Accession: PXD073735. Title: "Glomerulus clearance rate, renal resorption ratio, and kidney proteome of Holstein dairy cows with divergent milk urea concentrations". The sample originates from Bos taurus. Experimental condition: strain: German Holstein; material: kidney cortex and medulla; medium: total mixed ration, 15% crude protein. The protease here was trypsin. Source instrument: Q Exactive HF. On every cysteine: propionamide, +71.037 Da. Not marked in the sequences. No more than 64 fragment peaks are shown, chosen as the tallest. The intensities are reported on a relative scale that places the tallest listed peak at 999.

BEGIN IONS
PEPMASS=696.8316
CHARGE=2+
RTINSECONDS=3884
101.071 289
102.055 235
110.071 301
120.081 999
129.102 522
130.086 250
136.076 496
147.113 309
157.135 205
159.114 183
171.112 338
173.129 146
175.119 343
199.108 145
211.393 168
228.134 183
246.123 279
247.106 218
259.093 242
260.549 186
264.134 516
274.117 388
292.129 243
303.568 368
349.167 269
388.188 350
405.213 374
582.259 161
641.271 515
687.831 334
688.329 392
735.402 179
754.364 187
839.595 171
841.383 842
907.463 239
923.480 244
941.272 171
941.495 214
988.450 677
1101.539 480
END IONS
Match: QYLFSLYECR (almost certain, 99%)
Modified residues: only the fixed ones
Formula: C64H93N15O18S
Calculated mass: 1391.6544 Da
Precursor mass error: -4.1 ppm
Share of listed intensity explained: 59%
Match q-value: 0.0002
Protein match: 26S proteasome non-ATPase regulatory subunit 6 (PSMD6, Q3T0B2)
Residues: 258-267
Organism: Bos taurus
Neutral mass: 1391.649 Da
Residues the ladder does not order: Q1-Y2, Y7-E8
Assigned peaks:
a1: 101.071
imm. E: 102.055
imm. F: 120.081
imm. Y: 136.076
y1: 175.119
a2: 264.134
b2-H2O: 274.117
b2: 292.129
y2: 349.167
b3-NH3: 388.188
b3: 405.213
y4: 641.271
prec-H2O²⁺: 687.831
prec-NH3²⁺: 688.329
y5: 754.364
y6: 841.383
y7: 988.450
y8: 1101.539